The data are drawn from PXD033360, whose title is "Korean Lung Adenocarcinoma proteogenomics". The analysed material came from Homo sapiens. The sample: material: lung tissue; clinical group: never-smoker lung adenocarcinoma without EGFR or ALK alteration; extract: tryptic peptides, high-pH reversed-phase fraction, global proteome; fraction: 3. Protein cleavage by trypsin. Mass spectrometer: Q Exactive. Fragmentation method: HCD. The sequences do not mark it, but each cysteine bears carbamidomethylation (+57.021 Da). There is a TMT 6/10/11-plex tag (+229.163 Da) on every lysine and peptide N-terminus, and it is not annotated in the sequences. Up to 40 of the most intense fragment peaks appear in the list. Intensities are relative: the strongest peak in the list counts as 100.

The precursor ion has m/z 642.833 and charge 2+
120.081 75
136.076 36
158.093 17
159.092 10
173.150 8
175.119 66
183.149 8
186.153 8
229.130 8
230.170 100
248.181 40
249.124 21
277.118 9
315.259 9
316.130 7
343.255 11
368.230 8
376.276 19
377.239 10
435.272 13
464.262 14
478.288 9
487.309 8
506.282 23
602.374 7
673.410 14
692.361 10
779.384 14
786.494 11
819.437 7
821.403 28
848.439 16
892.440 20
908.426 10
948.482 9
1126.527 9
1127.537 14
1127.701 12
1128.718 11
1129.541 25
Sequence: FEWEAFAR
Estimated confidence: 99%
Chemical formula: C59[13C]4H86N13[15N]O15
Matched intensity: 56%
Cleavages seen: 6 of 7
Protein: Phosphoglycerate kinase 1 (PGK1, P00558)
Location: 343-350
Species: Homo sapiens
Neutral mass: 1283.651 Da
Termini: one end was not made by the enzyme
Order taken from the database: F6-A7
What each peak is:
- 230.170: tag ion
- 120.081: imm(F)
- 175.119: y1
- 821.403: b4
- 506.282: b2
- 892.440: b5
- 158.093: y1-17
- 464.262: y4
- 779.384: y6
- 377.239: b1
- 908.426: y7
- 692.361: b3
- 159.092: imm(W)
- 478.288: a2
- 229.130: y2-17
- 316.130: int(EW)